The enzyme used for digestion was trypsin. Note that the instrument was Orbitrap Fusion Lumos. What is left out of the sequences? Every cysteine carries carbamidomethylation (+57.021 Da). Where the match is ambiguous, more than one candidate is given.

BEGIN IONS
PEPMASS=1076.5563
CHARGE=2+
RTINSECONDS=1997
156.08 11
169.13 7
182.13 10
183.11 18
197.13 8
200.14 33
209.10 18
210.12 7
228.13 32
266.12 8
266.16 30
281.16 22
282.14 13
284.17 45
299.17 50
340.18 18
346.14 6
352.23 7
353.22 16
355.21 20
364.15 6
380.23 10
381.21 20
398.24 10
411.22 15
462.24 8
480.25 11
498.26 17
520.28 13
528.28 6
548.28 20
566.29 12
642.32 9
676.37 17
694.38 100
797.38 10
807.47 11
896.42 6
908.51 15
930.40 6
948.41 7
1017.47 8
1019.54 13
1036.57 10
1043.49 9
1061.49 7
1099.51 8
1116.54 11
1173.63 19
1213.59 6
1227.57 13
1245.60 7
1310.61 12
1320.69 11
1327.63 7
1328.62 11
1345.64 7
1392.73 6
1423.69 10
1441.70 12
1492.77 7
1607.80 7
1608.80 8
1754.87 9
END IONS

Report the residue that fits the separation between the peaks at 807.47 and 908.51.
The separation is 101.04, consistent with threonine (T) at residue mass 101.05.

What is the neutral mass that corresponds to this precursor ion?
Result 2151.098 Da; calc: (m/z − 1.00728) × 2.

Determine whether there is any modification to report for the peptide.
Yes; methylation on E16.

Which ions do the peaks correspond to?
284.17 y2 +HK; 355.21 y3 +A; 498.26 y4 +E[+14.0157]; 694.38 y6 +PV; 807.47 y7 +I; 908.51 y8 +T; 1036.57 y9 +Q; 1173.63 y10 +H; 1320.69 y11 +F; 1492.77 y13 +TA; 1607.80 y14 +D; 1754.87 y15 +F; 228.13 b2 +QV; 299.17 b3 +A; 398.24 b4 +V; 1116.54 b10; 1345.64 b12 +QT; 266.16 y2-H2O; 480.25 y4-H2O; 676.37 y6-H2O; 1019.54 y9-NH3; 210.12 b2-H2O; 281.16 b3-H2O; 282.14 b3-NH3; 380.23 b4-H2O; 381.21 b4-NH3; 528.28 b5-NH3; 642.32 b6-H2O; 1099.51 b10-NH3; 1227.57 b11-NH3; 1327.63 b12-H2O; 1328.62 b12-NH3; 1441.70 b13-NH3; 200.14 a2; 169.13 internal PV-CO; 197.13 internal PV; 209.10 internal AH; 266.12 internal HQ; 340.18 internal PVE[+14.0157]; 346.14 internal FDT-H2O; 364.15 internal FDT; 411.22 internal PVE[+14.0157]A; 548.28 internal PVE[+14.0157]AH; 1608.80 y14 iso1

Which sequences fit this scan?
QVAVFDTAFHQTIPVE[+14.0157]AHK
Match probability: 90%
Other possibilities: n/a

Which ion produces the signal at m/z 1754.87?
Identity of m/z 1754.87: y15 - the last 15 residues (FDTAFHQTIPVEAHK), charge 1+.

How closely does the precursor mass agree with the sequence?
The deviation from the calculated m/z of 1076.5629 is -6.1 ppm.

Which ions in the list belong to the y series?
y2, y3, y4, y6, y7, y8, y9, y10, y11, y13, y14 and y15.